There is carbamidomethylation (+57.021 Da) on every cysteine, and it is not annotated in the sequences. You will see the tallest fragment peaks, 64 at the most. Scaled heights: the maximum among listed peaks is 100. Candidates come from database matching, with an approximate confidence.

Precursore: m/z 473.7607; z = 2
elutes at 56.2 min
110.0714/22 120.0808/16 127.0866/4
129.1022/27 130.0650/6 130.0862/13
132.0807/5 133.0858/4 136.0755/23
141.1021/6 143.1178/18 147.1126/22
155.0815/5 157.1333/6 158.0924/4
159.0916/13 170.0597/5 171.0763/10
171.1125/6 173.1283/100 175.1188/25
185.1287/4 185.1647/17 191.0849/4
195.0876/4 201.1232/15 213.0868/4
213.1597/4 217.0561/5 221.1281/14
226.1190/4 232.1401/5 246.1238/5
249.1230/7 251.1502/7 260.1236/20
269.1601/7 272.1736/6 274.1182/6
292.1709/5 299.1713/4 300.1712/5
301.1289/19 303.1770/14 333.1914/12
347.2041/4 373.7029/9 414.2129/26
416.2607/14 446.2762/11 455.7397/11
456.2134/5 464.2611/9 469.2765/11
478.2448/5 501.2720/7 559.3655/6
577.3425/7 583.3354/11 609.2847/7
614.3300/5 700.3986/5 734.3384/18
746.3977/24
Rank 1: SIYHLWK, confident, 98%
Mods: none
Calculated monoisotopic mass: 945.5072 Da
Error: -0.4 ppm
Explained intensity: 46%
Backbone bonds with an ion: 5 of 6
Protein match: Chitin synthase (A0A0F7SQE4)
Position in protein: 488-494
Observed mass: 945.507 Da
Order not shown by the fragments: S1-I2
Labelled peaks: H immonium at 110.0714, y1-H2O at 129.1022, y1-NH3 at 130.0862, Y immonium at 136.0755, y1 at 147.1126, W immonium at 159.0916, a2 at 173.1283, b2 at 201.1232, y4++ at 292.1709, y2 at 333.1914, y5++ at 373.7029, internal-IYH at 414.2129, y3 at 446.2762, y4 at 583.3354, b5 at 614.3300, y5 at 746.3977

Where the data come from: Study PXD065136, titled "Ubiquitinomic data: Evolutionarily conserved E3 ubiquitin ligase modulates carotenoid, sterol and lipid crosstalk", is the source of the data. Organism: Phaffia rhodozyma. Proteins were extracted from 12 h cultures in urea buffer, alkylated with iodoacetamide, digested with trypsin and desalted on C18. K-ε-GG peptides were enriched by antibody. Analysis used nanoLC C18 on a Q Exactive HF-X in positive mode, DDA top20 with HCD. Proteins were digested with trypsin. Acquired on Q Exactive HF-X with HCD.